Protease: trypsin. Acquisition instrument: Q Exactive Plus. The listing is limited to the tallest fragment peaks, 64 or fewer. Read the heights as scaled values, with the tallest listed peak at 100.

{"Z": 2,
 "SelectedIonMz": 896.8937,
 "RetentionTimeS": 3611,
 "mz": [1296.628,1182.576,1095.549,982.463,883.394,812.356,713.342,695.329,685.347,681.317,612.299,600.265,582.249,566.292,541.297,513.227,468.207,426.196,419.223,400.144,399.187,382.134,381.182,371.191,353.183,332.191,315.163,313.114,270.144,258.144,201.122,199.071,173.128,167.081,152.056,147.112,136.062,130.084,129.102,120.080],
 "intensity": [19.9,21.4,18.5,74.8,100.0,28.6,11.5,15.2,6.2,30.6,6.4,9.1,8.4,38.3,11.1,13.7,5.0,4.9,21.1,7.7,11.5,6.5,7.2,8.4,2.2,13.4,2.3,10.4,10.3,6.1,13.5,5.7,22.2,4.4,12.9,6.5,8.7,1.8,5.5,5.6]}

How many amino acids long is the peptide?
16 residues long.

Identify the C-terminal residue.
Lysine (K)

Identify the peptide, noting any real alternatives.
SIS[Phospho]ENSLVAMDFSGQK (confident)

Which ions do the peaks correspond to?
m/z 120.08: imm. F
m/z 129.10: y(1)-H2O
m/z 130.08: y(1)-NH3
m/z 147.11: y(1)
m/z 173.13: a(2)
m/z 201.12: b(2)
m/z 258.14: y(2)-NH3
m/z 270.14: b(3)-H3PO4
m/z 315.16: y(3)-NH3
m/z 332.19: y(3)
m/z 399.19: b(4)-H3PO4
m/z 419.22: y(4)
m/z 513.23: b(5)-H3PO4
m/z 566.29: y(5)
m/z 600.27: b(6)-H3PO4
m/z 681.32: y(6)
m/z 713.34: y(13) 2+
m/z 812.36: y(7)
m/z 883.39: y(8)
m/z 982.46: y(9)
m/z 1095.55: y(10)
m/z 1182.58: y(11)
m/z 1296.63: y(12)

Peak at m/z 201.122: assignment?
The ion observed at m/z 201.122 is b(2). It represents the first 2 residues (SI), charge 1+.